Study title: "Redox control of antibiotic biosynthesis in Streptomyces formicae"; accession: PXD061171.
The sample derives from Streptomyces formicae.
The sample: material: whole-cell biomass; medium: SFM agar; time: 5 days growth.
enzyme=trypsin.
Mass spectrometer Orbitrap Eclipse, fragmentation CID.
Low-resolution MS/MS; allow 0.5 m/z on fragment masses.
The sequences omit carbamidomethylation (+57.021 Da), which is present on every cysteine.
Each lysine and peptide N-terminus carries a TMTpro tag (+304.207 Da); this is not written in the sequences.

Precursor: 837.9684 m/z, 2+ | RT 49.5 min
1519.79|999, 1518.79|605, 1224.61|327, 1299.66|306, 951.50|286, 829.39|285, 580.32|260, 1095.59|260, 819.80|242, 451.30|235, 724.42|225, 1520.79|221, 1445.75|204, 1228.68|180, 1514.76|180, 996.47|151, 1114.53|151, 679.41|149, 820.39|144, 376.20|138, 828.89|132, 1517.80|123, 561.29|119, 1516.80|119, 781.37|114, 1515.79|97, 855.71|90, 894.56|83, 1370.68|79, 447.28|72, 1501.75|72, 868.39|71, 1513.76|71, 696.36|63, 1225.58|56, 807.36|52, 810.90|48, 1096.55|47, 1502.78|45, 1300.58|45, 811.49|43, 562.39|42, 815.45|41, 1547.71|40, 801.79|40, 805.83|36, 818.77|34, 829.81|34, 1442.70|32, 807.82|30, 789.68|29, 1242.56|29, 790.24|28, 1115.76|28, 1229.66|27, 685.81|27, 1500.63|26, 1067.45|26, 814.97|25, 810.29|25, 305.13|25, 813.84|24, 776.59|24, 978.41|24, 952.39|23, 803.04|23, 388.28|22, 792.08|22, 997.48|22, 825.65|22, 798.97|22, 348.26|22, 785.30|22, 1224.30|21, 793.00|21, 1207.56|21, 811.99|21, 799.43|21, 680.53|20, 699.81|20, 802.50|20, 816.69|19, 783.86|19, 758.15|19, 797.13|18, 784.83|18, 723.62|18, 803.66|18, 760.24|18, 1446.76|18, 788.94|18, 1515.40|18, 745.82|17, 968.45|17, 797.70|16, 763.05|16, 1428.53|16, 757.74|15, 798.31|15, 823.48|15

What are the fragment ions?
  348.26 a1
  376.20 b1
  447.28 b2
  451.30 y1
  561.29 b3
  580.32 y2
  679.41 y3
  680.53 y3 M+1
  696.36 a4
  724.42 b4
  781.37 b5
  807.36 y4
  828.89 parent-H2O++
  868.39 b6
  894.56 y5
  951.50 y6
  952.39 y6 M+1
  978.41 b7-H2O
  996.47 b7
  997.48 b7 M+1
  1095.59 b8
  1114.53 y7
  1207.56 b9-NH3
  1224.61 b9
  1225.58 b9 M+1
  1228.68 y8
  1229.66 y8 M+1
  1299.66 y9
  1300.58 y9 M+1

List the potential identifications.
{"AANYGSQVEK": 0.99}